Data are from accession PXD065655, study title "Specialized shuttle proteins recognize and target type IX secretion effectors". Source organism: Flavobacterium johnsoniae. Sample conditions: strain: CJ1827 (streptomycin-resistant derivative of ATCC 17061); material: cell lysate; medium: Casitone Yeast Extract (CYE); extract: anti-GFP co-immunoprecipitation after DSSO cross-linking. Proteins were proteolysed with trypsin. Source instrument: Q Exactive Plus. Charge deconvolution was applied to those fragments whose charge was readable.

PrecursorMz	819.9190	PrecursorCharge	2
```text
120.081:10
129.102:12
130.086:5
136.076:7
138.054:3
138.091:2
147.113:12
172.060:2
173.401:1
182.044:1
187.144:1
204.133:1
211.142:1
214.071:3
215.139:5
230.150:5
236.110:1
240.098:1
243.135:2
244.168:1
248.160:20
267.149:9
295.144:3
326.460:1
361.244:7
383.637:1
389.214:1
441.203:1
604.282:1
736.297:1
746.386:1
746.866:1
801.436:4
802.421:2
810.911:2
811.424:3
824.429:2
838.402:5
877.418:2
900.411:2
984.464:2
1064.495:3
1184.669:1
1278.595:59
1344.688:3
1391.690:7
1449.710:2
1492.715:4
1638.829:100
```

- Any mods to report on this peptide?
  Yes, the peptide bears carbamidomethylation on C3.

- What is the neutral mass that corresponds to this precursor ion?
  The neutral mass is 1637.823 Da, from (m/z − 1.00728) × 2.

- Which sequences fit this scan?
  FFC[+57.0215]NLRPEVDITK
Estimated confidence: secure
Other candidates: none close

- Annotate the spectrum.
  120.08: imm F, 129.10: y1-H2O+, 130.09: y1-NH3+, 147.11: y1+, 187.14: int IT-CO, 215.14: int IT, 230.15: y2-H2O+, 248.16: y2+, 267.15: a2+, 295.14: b2+, 361.24: y3+, 746.39: y12++, 746.87: b12++, 801.44: y7+, 810.91: prec-H2O++, 838.40: b6+, 1064.50: b8+, 1184.67: y10+, 1278.60: b10+, 1344.69: y11+, 1391.69: b11+, 1492.72: b12+, 1638.83: prec+

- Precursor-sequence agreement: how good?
  Since the calculated m/z is 819.9191, the error works out to -0.1 ppm.

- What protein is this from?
  TonB-dependent receptor (BKM63_07250, A0A1J7BVF0), residues 777 to 789; number of other genes with the same peptide: 1.

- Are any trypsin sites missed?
  No.